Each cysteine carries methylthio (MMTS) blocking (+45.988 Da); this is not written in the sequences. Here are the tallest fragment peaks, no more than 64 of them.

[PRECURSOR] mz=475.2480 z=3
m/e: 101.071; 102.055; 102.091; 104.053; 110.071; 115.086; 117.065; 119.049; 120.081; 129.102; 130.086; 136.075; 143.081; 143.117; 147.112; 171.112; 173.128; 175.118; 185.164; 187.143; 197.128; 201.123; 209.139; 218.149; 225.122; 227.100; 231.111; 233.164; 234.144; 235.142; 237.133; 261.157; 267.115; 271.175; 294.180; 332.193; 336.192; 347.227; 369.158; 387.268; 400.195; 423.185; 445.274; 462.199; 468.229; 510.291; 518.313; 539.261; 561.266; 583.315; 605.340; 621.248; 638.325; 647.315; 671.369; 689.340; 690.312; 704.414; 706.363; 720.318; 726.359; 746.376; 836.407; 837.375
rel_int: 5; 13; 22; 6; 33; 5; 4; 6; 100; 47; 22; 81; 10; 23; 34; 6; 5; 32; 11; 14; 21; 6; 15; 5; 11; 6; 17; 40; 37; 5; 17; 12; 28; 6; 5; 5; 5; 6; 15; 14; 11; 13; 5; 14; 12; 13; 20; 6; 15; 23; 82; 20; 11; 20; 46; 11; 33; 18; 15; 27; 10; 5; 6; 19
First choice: KM[Oxidation]ESEVVSMVLR 99%
Modified residues: oxidation on M2
Interpreted peaks: y(1) at 175.118 | y(3) at 387.268 | y(4) at 518.313 | y(5) at 605.340 | y(6) at 704.414 | y(9)^2 at 510.291 | b(5) at 621.248 | b(6) at 720.318 | y(2)-NH3 at 271.175 | immonium E at 102.055 | immonium M at 104.053

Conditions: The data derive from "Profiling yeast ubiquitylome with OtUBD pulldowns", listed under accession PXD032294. In terms of species, the sample is from Saccharomyces cerevisiae. Enzyme: trypsin. MS/MS acquired on Q Exactive.